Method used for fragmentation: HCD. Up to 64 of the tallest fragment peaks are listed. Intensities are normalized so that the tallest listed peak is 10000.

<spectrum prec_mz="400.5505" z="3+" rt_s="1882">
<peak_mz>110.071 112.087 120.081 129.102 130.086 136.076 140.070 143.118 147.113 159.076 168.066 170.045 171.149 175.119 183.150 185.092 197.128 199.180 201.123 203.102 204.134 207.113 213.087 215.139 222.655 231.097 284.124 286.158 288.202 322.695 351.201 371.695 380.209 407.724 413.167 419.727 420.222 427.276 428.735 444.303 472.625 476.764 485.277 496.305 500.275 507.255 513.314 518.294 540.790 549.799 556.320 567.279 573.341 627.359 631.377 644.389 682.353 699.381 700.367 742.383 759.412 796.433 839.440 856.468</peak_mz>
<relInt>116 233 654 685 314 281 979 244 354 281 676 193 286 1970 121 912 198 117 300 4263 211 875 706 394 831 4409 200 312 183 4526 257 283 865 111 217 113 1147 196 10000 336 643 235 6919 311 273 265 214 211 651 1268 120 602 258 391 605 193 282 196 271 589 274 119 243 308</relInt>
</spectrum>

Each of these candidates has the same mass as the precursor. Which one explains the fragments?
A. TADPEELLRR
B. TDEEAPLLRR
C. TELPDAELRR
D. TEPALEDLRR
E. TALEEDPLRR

TELPDAELRR, candidate C. Series b and y, matched ions: 4 for A, 4 for B, 13 for C, 6 for D and 4 for E.

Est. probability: 0.99
Annotated peaks: y7²⁺ 428.735 | y8²⁺ 485.277 | y5²⁺ 322.695 | b2 231.097 | a2 203.102 | y1 175.119 | y9²⁺ 549.799 | y7-NH3²⁺ 420.222 | y6²⁺ 380.209 | y3²⁺ 222.655 | b2-H2O 213.087 | y9-H2O²⁺ 540.790 | y6-NH3 742.383 | y5-NH3 627.359 | y3 444.303 | y7³⁺ 286.158 | y7 856.468 | y6-NH3²⁺ 371.695 | internal PDAELR 682.353 | y6 759.412 | y4 573.341 | y7-NH3 839.440 | y8-NH3²⁺ 476.764 | imm. R-NH3 112.087 | internal PDAE 413.167 | internal PDA 284.124 | y3-NH3 427.276 | y5 644.389 | y4-NH3 556.320 | y7-H2O²⁺ 419.727